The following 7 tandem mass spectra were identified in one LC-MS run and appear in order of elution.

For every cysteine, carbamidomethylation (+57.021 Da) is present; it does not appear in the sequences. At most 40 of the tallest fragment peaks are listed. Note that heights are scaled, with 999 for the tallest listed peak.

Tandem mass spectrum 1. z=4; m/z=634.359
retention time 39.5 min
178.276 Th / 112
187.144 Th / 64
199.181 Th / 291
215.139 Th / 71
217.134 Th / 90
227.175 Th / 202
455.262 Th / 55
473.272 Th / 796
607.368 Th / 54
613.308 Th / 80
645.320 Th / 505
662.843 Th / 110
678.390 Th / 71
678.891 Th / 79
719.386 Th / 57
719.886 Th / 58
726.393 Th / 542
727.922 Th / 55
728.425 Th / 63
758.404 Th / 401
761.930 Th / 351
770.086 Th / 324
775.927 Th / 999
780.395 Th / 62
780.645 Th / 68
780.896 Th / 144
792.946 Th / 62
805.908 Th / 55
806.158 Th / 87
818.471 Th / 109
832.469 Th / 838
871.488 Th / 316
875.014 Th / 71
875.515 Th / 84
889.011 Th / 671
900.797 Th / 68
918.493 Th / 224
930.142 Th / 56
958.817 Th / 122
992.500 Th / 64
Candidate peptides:
#1 ILPDGMRLRGDINVLLLGDPGTAK (fairly confident)
Formula: C111H192N32O33S
Matched peaks: a_2 (199.181); b_2 (227.175); y_5-H2O (455.262); y_5 (473.272); y_7 (645.320); b_13²⁺ (726.393); y_8 (758.404); y_22³⁺ (770.086); b_14²⁺ (775.927); b_15²⁺ (832.469); y_9 (871.488); b_16²⁺ (889.011)

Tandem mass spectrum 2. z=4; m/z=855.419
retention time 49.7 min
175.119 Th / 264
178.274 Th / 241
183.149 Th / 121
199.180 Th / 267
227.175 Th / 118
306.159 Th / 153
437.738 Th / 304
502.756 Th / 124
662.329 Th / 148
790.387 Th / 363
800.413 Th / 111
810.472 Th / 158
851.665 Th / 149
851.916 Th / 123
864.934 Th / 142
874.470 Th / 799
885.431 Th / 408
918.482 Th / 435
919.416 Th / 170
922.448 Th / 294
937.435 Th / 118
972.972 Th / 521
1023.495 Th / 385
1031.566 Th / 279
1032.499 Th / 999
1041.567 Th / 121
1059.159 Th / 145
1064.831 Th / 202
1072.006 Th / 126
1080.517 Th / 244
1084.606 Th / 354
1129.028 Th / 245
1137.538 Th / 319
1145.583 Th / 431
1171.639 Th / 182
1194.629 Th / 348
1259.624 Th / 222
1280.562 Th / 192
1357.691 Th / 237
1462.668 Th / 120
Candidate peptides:
#1 ILDEREEFINNTTDEELYYIKQLNEMR (confident)
Formula: C149H232N38O52S
Matched peaks: y_1 (175.119); a_2 (199.180); b_2 (227.175); y_2 (306.159); y_5 (662.329); y_6 (790.387); y_12²⁺ (800.413); y_13²⁺ (864.934); b_7 (885.431); y_7 (918.482); y_14²⁺ (922.448); y_15²⁺ (972.972); y_16²⁺ (1023.495); y_8 (1031.566); b_8 (1032.499); y_25³⁺ (1064.831); y_17-NH3²⁺ (1072.006); y_17²⁺ (1080.517); y_18-NH3²⁺ (1129.028); y_18²⁺ (1137.538); b_9 (1145.583); y_9 (1194.629); b_10 (1259.624); y_10 (1357.691)

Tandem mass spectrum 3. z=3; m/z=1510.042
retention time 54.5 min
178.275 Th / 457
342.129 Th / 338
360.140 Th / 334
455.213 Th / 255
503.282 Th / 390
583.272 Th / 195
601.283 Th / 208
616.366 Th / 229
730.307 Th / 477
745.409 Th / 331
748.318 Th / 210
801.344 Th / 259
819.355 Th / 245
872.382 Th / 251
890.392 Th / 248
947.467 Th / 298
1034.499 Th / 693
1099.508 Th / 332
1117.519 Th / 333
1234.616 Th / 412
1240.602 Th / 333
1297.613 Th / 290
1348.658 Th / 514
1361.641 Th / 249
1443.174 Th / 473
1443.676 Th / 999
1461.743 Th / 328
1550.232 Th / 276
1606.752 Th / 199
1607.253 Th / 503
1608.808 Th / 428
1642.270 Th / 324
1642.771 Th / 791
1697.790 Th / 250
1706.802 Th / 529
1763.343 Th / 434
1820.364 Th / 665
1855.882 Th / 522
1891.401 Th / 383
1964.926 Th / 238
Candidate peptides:
#1 ETELQM(ox)AANLQANNVYQDNERDQEVFLNSLSSDEINELK (confident)
Formula: C189H299N53O74S
Matched peaks: b_3-H2O (342.129); b_3 (360.140); b_4-H2O (455.213); y_4 (503.282); b_5-H2O (583.272); b_5 (601.283); y_5 (616.366); b_6-H2O (730.307); y_6 (745.409); b_6 (748.318); b_7-H2O (801.344); b_7 (819.355); b_8-H2O (872.382); b_8 (890.392); y_8 (947.467); y_9 (1034.499); b_10-H2O (1099.508); b_10 (1117.519); y_11 (1234.616); y_22²⁺ (1297.613); y_12 (1348.658); y_23²⁺ (1361.641); y_24²⁺ (1443.174); y_24²⁺+i (1443.676); y_13 (1461.743); y_27²⁺ (1606.752); y_27²⁺+i (1607.253); y_14 (1608.808); y_28²⁺ (1642.270); y_28²⁺+i (1642.771); y_29-NH3²⁺ (1697.790)

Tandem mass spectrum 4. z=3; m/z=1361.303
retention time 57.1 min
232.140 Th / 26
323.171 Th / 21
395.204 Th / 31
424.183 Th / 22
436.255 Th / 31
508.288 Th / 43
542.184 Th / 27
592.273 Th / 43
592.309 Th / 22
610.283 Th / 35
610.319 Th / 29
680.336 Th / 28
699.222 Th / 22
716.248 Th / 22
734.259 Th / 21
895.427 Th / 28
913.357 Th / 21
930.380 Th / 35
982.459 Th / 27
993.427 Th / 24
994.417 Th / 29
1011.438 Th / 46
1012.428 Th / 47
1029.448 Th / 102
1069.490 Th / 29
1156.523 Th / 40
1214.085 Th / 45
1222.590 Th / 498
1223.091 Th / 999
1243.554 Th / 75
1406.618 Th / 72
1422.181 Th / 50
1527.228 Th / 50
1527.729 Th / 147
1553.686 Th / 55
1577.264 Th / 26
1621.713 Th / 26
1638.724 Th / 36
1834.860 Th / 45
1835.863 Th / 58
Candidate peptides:
#1 EDNNSSSPVVPNPDSVPPQLSSPALFYSSSSSQGDIYGR (fairly confident)
Formula: C175H265N47O66
Matched peaks: y_2 (232.140); PPQ internal (323.171); y_3 (395.204); PNPD internal (424.183); PPQL internal (436.255); y_4 (508.288); b_5-H2O (542.184); PALFY internal (592.309); PNPDSV internal (610.283); PPQLSS internal (610.319); y_6 (680.336); b_7-H2O (716.248); b_7 (734.259); y_8 (895.427); b_9-NH3 (913.357); b_9 (930.380); y_9 (982.459); b_10-H2O (1011.438); b_10-NH3 (1012.428); b_10 (1029.448); y_10 (1069.490); y_11 (1156.523); y_23-NH3²⁺ (1214.085); y_23²⁺ (1222.590); y_23²⁺+i (1223.091); y_12 (1243.554); y_13 (1406.618); y_29²⁺ (1527.228); y_29²⁺+i (1527.729); y_14 (1553.686); b_16 (1638.724); y_17 (1834.860); y_17+i (1835.863)

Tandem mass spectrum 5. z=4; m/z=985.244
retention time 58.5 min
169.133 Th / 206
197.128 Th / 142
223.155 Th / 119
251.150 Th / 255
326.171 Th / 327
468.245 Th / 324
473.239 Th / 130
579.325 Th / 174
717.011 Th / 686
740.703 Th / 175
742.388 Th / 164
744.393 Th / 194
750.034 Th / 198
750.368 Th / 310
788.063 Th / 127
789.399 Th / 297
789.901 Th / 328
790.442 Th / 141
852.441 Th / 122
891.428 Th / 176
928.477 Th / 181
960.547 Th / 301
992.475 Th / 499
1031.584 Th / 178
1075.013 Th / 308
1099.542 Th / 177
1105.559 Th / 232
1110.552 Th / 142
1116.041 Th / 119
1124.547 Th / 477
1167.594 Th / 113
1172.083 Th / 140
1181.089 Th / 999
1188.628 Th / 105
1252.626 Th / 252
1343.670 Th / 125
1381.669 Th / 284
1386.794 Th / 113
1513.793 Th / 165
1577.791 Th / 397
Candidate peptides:
#1 HLTNLYLEDKPEHISQDDVLPVEFLTM(ox)YISYAK (fairly confident)
Formula: C180H273N41O56S
Matched peaks: PV-CO internal (169.133); PV internal (197.128); a_2 (223.155); b_2 (251.150); PVE internal (326.171); y_4 (468.245); PVEF internal (473.239); b_5 (579.325); b_18³⁺ (717.011); b_6 (742.388); y_6 (744.393); b_19³⁺ (750.034); b_19³⁺+i (750.368); y_13²⁺ (789.399); y_13²⁺+i (789.901); b_14²⁺ (852.441); y_7 (891.428); y_8-CH4SO (928.477); y_8 (992.475); b_18²⁺ (1075.013); b_9 (1099.542); y_9 (1105.559); b_19-NH3²⁺ (1116.041); b_19²⁺ (1124.547); b_20-H2O²⁺ (1172.083); b_20²⁺ (1181.089); y_10-CH4SO (1188.628); y_10 (1252.626); b_23²⁺ (1343.670); y_11 (1381.669); y_13-CH4SO (1513.793); y_13 (1577.791)

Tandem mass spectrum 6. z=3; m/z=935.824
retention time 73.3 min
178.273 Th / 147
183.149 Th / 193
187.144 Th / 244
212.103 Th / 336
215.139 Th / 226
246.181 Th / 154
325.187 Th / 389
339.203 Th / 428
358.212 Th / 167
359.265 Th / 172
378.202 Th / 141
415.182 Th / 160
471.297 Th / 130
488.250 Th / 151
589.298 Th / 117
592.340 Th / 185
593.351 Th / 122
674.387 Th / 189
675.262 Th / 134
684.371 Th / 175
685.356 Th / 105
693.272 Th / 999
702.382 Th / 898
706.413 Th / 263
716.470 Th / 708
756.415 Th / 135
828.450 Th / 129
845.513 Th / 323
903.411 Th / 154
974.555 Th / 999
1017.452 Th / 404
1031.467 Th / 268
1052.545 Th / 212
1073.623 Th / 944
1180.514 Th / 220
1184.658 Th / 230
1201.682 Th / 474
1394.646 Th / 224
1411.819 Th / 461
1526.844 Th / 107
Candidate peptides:
#1 TLYPNIPTTDYDPLQVEEPFLLVK (confident)
Formula: C132H201N27O40
Matched peaks: a_2 (187.144); PN internal (212.103); b_2 (215.139); y_2 (246.181); PNI internal (325.187); PLQ internal (339.203); PFL internal (358.212); y_3 (359.265); b_3 (378.202); PTTD internal (415.182); PFLL internal (471.297); LYPN internal (488.250); b_5 (589.298); y_10-H2O²⁺ (592.340); a_6 (674.387); b_6-H2O (684.371); b_6-NH3 (685.356); PTTDYD internal (693.272); b_6 (702.382); y_12²⁺ (706.413); y_6 (716.470); y_7 (845.513); y_8 (974.555); y_18²⁺ (1052.545); y_9 (1073.623); y_10-NH3 (1184.658); y_10 (1201.682); b_12 (1394.646); y_12 (1411.819); y_13 (1526.844)

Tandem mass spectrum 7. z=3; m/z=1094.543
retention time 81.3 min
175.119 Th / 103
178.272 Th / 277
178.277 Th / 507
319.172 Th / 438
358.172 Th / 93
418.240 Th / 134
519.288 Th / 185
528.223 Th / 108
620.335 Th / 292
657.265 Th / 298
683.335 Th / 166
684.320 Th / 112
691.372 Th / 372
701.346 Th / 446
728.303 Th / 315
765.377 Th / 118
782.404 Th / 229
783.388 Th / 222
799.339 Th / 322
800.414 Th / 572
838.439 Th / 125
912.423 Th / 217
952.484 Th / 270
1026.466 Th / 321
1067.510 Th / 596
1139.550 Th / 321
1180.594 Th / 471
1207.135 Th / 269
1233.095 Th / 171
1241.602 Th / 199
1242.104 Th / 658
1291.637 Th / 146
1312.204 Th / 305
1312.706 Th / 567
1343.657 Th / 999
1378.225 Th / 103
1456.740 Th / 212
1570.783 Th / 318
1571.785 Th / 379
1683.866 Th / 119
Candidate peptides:
#1 TLESGNVVPGGGCVEAALNIYLDNFATTVGSR (confident)
Formula: C141H225N39O49S
Matched peaks: y_1 (175.119); y_3 (319.172); SGNV internal (358.172); y_4 (418.240); y_5 (519.288); PGGGCV internal (528.223); y_6 (620.335); b_7-H2O (683.335); b_7-NH3 (684.320); y_7 (691.372); b_7 (701.346); b_8-H2O (782.404); b_8-NH3 (783.388); b_8 (800.414); y_8 (838.439); y_9 (952.484); y_10 (1067.510); y_11 (1180.594); y_24-NH3²⁺ (1233.095); y_24²⁺ (1241.602); y_12 (1343.657); y_13 (1456.740); y_14 (1570.783); y_14+i (1571.785); y_15 (1683.866)

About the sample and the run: Organism(s): Saccharomyces cerevisiae. Sample details: run type: fraction series; material: purified MCM2-7 double hexamer-Sld3/Sld7 protein complex; treatment: BS3 crosslinking; dose: 5 mM BS3; extract: tryptic peptides, size exclusion enriched crosslinked peptides; fraction: SEC fraction 6. The protein sample was treated with trypsin for digestion. Mass spectrometer used: Orbitrap Fusion Lumos.